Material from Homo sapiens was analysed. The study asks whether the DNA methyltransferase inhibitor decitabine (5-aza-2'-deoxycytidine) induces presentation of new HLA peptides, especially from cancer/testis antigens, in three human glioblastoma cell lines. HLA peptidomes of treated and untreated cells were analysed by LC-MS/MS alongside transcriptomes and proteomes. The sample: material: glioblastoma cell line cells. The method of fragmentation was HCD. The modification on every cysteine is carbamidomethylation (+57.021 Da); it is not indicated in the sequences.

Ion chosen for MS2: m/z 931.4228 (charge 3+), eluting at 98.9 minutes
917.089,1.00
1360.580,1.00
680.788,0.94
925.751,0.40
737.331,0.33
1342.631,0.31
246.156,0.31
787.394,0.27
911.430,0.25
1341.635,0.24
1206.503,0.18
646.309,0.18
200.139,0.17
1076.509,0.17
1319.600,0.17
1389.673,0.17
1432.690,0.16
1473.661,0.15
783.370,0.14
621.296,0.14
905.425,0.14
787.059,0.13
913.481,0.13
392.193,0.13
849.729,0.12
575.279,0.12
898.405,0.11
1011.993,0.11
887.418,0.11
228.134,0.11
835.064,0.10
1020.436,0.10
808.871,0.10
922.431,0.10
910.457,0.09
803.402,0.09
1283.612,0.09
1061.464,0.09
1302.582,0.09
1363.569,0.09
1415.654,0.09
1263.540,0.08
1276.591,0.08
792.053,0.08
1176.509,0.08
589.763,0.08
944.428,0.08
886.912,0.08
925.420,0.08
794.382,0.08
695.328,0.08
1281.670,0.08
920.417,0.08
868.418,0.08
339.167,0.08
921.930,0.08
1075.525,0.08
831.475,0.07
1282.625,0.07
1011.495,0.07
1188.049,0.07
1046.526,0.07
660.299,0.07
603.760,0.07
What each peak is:
ion	m/z
y2 +AR	246.156
y5 +EAE	575.279
y6 +A	646.309
y7 +H	783.370
y7^2	392.193
y8 +D	898.405
y9 +Y	1061.464
y10 +D	1176.509
y11 +S	1263.540
y12 +P	1360.580
y12^2	680.788
y13 +L	1473.661
y13^2	737.331
y15^2 +WI	886.912
y16^2 +D	944.428
y20^2	1188.049
y21^3 +K	835.064
b8	1020.436
b9 +W	1206.503
b9^2	603.760
b10 +I	1319.600
b10^2	660.299
b11 +L	1432.690
b13^2 +PS	808.871
b10-NH3	1302.582
b11-NH3	1415.654
parent-H2O^3	925.420
parent-NH3^3	925.751
y15^2 13C	887.418
Ranked matches:
* (carb)-MDKEETKDWILPSDYDHAEAEAR (99%)
Modified residues: carbamylation on the N-terminus; Chemical formula: C119H178N32O44S; Mass error: +2.5 ppm; Intensity explained: 52%; Cleavages seen: 15 of 22; Protein match: Calumenin (CALU, O43852); Observed mass: 2791.247 Da